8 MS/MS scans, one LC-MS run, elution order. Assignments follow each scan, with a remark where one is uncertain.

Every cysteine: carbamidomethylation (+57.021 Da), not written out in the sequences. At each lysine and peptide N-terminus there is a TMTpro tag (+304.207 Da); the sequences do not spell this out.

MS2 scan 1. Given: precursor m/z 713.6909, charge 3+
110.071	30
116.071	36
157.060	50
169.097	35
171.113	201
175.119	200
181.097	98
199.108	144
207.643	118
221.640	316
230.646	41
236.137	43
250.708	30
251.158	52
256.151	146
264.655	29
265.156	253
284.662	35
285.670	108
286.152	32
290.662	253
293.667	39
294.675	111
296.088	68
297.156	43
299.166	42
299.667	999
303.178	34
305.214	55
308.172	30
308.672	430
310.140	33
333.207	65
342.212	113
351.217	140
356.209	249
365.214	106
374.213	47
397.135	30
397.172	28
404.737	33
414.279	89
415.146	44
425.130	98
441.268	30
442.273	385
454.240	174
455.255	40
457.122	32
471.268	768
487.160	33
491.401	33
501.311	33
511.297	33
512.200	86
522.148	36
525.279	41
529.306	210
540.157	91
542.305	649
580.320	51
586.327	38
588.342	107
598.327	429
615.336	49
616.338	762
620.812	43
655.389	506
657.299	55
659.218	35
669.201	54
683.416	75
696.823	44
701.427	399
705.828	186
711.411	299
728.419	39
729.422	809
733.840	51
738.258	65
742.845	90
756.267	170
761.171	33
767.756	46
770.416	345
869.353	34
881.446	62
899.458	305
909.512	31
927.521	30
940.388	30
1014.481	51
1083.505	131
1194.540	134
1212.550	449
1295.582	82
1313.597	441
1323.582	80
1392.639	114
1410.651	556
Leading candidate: HSSLPTES[Dehydrated]DEDIAPAQR (strong)
Molecular formula: C84[13C]7H144N24[15N]2O33; Precursor error: -2.6 ppm; Protein: AP-3 complex subunit delta-1 (Ap3d1, O54774); Protein positions: 753-769; Taxon: Mus musculus
Fragment assignments:
175.119	y1+ +R
303.178	y2+ +Q
374.213	y3+ +A
471.268	y4+ +P
236.137	y4++
542.305	y5+ +A
655.389	y6+ +I
770.416	y7+ +D
899.458	y8+ +E
1014.481	y9+ +D
1083.505	y10+ +S[Dehydrated]
1212.550	y11+ +E
1313.597	y12+ +T
657.299	y12++
1410.651	y13+ +P
705.828	y13++
442.273	b1+ +H
221.640	b1++
529.306	b2+ +S
265.156	b2++
616.338	b3+ +S
308.672	b3++
729.422	b4+ +L
365.214	b4++
927.521	b6+ +PT
620.812	b9++ +ES[Dehydrated]D
742.845	b11++ +ED
286.152	y2-NH3+
454.240	y4-NH3+
525.279	y5-NH3+
881.446	y8-H2O+
1194.540	y11-H2O+
1295.582	y12-H2O+
1392.639	y13-H2O+
696.823	y13-H2O++
511.297	b2-H2O+
256.151	b2-H2O++
598.327	b3-H2O+
299.667	b3-H2O++
711.411	b4-H2O+
356.209	b4-H2O++
404.737	b5-H2O++
909.512	b6-H2O+
455.255	b6-H2O++
733.840	b11-H2O++
414.279	a1+
501.311	a2+
588.342	a3+
701.427	a4+
169.097	AP internal
171.113	PT-CO internal
181.097	PT-H2O internal
199.108	PT internal
297.156	PAQ internal
397.172	PTES[Dehydrated] internal
415.146	TES[Dehydrated]D internal
512.200	PTES[Dehydrated]D internal
110.071	Imm-H
305.214	tag ion

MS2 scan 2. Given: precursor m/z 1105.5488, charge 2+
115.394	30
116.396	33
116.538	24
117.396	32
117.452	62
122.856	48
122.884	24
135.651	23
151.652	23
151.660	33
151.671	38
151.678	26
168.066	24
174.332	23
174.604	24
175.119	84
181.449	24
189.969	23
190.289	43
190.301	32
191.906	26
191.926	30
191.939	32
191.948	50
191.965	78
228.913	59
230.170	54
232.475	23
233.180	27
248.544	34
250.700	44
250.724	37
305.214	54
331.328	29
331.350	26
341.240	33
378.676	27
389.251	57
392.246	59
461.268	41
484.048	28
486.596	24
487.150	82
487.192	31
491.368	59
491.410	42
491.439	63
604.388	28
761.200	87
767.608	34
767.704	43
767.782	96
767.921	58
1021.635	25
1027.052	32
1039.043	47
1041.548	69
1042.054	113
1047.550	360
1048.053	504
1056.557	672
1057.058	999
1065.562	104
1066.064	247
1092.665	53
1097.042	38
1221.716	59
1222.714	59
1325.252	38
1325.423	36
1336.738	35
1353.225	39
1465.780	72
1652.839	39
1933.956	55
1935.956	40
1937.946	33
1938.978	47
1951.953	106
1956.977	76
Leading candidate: SS[Phospho]ANEDEAKAETIR via the M+1 peak (moderate); else SS[Phospho]AN[Deamidated]EDEAKAETIR (very weak); else S[Phospho]SANEDEAKAETIR via the M+1 peak (very weak)
Protein: Synapsin-2 (Syn2, Q64332); Protein positions: 561-574; Taxon: Mus musculus
Fragment assignments, assuming the first:
175.119	y1+ +R
389.251	y3+ +TI
1021.635	y6+ +KAE
1092.665	y7+ +A
1221.716	y8+ +E
1336.738	y9+ +D
1465.780	y10+ +E
392.246	b1+ +S
461.268	b2-H3PO4+
305.214	tag ion
1222.714	y8+ isotope

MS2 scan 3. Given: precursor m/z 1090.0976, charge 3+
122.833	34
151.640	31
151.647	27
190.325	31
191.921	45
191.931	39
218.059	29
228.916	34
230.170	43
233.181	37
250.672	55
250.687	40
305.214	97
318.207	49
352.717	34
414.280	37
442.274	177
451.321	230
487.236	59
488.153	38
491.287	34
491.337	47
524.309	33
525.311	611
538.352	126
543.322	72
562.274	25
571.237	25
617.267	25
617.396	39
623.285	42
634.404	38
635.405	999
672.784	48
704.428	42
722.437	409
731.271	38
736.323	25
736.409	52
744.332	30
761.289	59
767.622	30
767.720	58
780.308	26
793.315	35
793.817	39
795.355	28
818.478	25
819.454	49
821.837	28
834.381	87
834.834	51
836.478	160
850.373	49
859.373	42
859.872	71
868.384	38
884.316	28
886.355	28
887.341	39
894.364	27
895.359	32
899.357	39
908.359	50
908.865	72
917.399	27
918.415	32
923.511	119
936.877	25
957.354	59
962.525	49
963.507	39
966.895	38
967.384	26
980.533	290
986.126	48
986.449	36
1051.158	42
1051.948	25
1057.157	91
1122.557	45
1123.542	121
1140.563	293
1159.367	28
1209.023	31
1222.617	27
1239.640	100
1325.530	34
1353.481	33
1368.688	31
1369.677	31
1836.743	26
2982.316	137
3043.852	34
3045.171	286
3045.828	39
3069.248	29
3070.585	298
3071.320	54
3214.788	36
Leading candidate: HT[Phospho]PNTS[Phospho]DNEGS[Phospho]DTEVCGSNSPSK (weak); else HT[Phospho]PNTS[Phospho]DNEGSDT[Phospho]EVCGSNSPSK (very weak); else HT[Phospho]PNT[Phospho]SDNEGS[Phospho]DTEVCGSNSPSK (very weak)
The peaks do not settle the modification site.
Protein: PDZ domain-containing protein 8 (Pdzd8, B9EJ80); Protein positions: 963-985; Taxon: Mus musculus
Fragment assignments, assuming the first:
451.321	y1+ +K
538.352	y2+ +S
635.405	y3+ +P
318.207	y3++
722.437	y4+ +S
836.478	y5+ +N
923.511	y6+ +S
980.533	y7+ +G
1140.563	y8+ +C
1239.640	y9+ +V
1368.688	y10+ +E
442.274	b1+ +H
623.285	b2+ +T[Phospho]
834.381	b4+ +PN
617.396	y3-H2O+
704.428	y4-H2O+
352.717	y4-H2O++
818.478	y5-H2O+
819.454	y5-NH3+
962.525	y7-H2O+
963.507	y7-NH3+
1122.557	y8-H2O+
1123.542	y8-NH3+
562.274	y8-NH3++
1222.617	y9-NH3+
525.311	b2-H3PO4+
736.409	b4-H3PO4+
918.415	b5-NH3+
617.267	b8-H3PO4++
414.280	a1+
218.059	CG internal
305.214	tag ion

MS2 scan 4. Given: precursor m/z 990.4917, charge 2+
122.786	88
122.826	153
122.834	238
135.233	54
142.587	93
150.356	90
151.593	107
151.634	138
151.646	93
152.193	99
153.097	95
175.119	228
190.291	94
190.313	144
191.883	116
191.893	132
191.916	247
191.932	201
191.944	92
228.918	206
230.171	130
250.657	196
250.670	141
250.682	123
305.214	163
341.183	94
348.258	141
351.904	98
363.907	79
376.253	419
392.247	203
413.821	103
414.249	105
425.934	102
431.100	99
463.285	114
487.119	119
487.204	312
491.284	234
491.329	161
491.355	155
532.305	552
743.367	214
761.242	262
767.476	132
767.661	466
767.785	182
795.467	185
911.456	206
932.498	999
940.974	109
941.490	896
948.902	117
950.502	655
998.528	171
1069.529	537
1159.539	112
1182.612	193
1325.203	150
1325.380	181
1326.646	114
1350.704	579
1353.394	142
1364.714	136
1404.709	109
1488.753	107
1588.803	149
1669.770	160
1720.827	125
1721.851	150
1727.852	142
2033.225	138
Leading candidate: ASS[Phospho]PALPTQPAEEAAR (strong)
Molecular formula: C75[13C]7H136N21[15N]2O31P; Precursor error: +0.1 ppm
Fragment assignments:
175.119	y1+ +R
743.367	y7+
1069.529	y10+ +PTQ
1182.612	y11+ +L
1350.704	y13+ +PA
376.253	b1+ +A
463.285	b2+ +S
911.456	b6+
532.305	b3-H3PO4+
348.258	a1+
305.214	tag ion

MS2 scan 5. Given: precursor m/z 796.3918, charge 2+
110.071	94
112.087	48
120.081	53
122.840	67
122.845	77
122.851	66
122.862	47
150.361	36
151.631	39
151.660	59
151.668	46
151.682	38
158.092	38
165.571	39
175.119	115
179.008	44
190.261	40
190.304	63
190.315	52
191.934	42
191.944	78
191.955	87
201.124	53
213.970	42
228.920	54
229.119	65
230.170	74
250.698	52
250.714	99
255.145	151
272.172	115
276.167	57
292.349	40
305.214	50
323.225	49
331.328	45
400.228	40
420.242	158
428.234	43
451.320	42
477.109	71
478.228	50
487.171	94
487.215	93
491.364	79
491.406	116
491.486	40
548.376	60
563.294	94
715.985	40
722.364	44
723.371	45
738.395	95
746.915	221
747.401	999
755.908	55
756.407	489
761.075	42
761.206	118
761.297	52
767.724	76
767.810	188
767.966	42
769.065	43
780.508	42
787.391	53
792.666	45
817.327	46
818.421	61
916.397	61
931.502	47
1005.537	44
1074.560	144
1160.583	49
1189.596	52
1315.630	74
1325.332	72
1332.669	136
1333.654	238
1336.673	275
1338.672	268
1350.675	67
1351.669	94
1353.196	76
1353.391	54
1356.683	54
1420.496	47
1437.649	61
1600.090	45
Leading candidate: DS[Phospho]TEVIYQPR (strong)
Molecular formula: C60[13C]7H108N15[15N]2O25P; Precursor error: +4.7 ppm; Protein: Serine/threonine-protein kinase STK11 (Stk11, Q9WTK7); Protein positions: 30-39; Taxon: Mus musculus
Fragment assignments:
175.119	y1+ +R
272.172	y2+ +P
400.228	y3+ +Q
563.294	y4+ +Y
1005.537	y8+
420.242	b1+ +D
817.327	b4+ +S[Phospho]TE
916.397	b5+ +V
158.092	y1-NH3+
255.145	y2-NH3+
1074.560	y9-H3PO4+
818.421	b5-H3PO4+
931.502	b6-H3PO4+
747.401	precursor-H3PO4++
787.391	precursor-H2O++
112.087	Imm-R-NH3
305.214	tag ion

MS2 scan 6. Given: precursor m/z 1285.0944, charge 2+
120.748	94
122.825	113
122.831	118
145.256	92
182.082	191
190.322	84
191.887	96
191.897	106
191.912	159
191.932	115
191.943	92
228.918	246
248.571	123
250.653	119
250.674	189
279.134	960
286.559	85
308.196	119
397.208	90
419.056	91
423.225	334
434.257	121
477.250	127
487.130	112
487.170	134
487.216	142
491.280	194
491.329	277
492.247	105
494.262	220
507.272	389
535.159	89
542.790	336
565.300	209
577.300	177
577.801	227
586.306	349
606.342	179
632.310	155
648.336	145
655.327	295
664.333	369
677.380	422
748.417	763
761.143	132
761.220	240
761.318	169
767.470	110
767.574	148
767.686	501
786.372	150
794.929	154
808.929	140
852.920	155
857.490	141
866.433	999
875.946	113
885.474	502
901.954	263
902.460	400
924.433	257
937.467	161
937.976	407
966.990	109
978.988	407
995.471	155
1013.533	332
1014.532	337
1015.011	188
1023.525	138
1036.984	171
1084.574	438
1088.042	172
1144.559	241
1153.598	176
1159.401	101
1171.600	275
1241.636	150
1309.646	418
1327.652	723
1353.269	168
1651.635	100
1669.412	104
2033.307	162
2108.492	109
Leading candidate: ETAAAHQASSS[Phospho]PPIDAATAEPY (moderate); else ETAAAHQASS[Phospho]SPPIDAATAEPY (very weak)
The peaks do not settle the modification site.
Protein: Microtubule-associated protein 1B (Map1b, P14873); Protein positions: 1805-1826; Taxon: Mus musculus
Fragment assignments, assuming the first:
182.082	y1+ +Y
279.134	y2+ +P
1144.559	y11+
434.257	b1+ +E
606.342	b3+ +TA
677.380	b4+ +A
748.417	b5+ +A
885.474	b6+ +H
1013.533	b7+ +Q
1084.574	b8+ +A
1171.600	b9+ +S
924.433	b15++
995.471	b17++ +AA
1153.598	b9-H2O+
1327.652	b11-H3PO4+
664.333	b11-H3PO4++
1036.984	b18-H2O++
308.196	PPI internal
397.208	PIDA internal
423.225	PPID internal
494.262	PPIDA internal
565.300	PPIDAA internal
1014.532	b7+ isotope

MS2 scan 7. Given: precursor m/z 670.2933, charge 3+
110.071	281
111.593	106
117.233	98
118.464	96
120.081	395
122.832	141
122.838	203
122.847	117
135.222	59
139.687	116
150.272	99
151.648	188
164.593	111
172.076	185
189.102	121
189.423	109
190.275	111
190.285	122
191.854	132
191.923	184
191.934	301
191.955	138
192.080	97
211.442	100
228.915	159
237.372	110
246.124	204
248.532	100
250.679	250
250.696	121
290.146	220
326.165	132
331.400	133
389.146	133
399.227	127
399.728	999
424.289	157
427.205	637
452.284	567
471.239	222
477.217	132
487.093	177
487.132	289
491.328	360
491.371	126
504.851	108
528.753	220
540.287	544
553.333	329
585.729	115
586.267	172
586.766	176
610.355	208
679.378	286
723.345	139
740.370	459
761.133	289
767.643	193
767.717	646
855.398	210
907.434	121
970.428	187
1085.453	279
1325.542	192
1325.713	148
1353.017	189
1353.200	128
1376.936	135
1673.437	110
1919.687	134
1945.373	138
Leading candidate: FTGS[Phospho]FDDDAEIHRD (very strong)
Molecular formula: C77[13C]7H123N20[15N]2O33P; Precursor error: +2.2 ppm; Protein: Protein transport protein Sec16A (Sec16a, E9QAT4); Protein positions: 1339-1352; Taxon: Mus musculus
Fragment assignments:
290.146	y2+ +RD
427.205	y3+ +H
540.287	y4+ +I
740.370	y6+ +AE
855.398	y7+ +D
970.428	y8+ +D
1085.453	y9+ +D
452.284	b1+ +F
553.333	b2+ +T
610.355	b3+ +G
326.165	y5-H2O++
723.345	y6-NH3+
679.378	b4-H3PO4+
424.289	a1+
110.071	Imm-H
120.081	Imm-F

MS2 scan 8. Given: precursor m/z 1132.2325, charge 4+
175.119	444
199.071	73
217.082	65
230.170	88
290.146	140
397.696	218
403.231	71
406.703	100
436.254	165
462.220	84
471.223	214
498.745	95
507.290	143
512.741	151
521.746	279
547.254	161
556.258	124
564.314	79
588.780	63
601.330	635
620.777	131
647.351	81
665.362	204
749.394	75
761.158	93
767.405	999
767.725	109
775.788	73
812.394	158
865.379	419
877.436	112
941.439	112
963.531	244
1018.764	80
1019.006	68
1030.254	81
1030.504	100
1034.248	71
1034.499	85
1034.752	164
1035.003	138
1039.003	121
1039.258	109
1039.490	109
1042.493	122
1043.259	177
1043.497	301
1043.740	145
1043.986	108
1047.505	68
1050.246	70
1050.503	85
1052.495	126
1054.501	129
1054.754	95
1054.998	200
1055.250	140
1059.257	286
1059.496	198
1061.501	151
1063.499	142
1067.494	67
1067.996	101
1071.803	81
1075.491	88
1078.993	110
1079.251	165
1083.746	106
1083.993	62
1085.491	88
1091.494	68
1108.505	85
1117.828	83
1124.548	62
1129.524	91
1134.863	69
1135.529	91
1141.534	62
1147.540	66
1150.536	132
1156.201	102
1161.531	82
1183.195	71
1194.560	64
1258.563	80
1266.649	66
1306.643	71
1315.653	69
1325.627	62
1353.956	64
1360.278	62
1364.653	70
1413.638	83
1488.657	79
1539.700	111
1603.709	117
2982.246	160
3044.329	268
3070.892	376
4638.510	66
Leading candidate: MAGTM[Oxidation]ETSEMVNGAAEQRTS[Phospho]S[Phospho]KESS[Phospho]PVPS[Phospho]PTLDR (very weak); else MAGTM[Oxidation]ETSEMVNGAAEQRT[Phospho]SS[Phospho]KESS[Phospho]PVPS[Phospho]PTLDR (very weak); else MAGTM[Oxidation]ETSEMVNGAAEQRT[Phospho]S[Phospho]SKESS[Phospho]PVPS[Phospho]PTLDR (very weak); else MAGTM[Oxidation]ETS[Phospho]EMVNGAAEQRTS[Phospho]S[Phospho]KESSPVPS[Phospho]PTLDR (very weak)
The peaks do not settle the modification site.
Fragment assignments, assuming the first:
175.119	y1+ +R
290.146	y2+ +D
403.231	y3+ +L
601.330	y5+ +PT
865.379	y7+ +PS[Phospho]
1061.501	y9+ +PV
436.254	b1+ +M
507.290	b2+ +A
564.314	b3+ +G
665.362	b4+ +T
812.394	b5+ +M[Oxidation]
941.439	b6+ +E
1042.493	b7+ +T
1129.524	b8+ +S
1258.563	b9+ +E
1488.657	b11+ +MV
767.405	y7-H3PO4+
963.531	y9-H3PO4+
1043.497	y9-H2O+
1413.638	y22-H3PO4++
647.351	b4-H2O+
877.436	b6-CH4SO+
1194.560	b9-CH4SO+

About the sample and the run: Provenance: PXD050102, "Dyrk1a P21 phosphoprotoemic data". This sample is of Mus musculus origin. Whole brains snap-frozen, trypsin-digested, fractionated by solid-phase extraction; phosphopeptides enriched by site-specific antibody immunoaffinity (protein A beads); LC-MS/MS on Orbitrap Fusion. The protease used was trypsin. Acquisition: HCD on Orbitrap Fusion.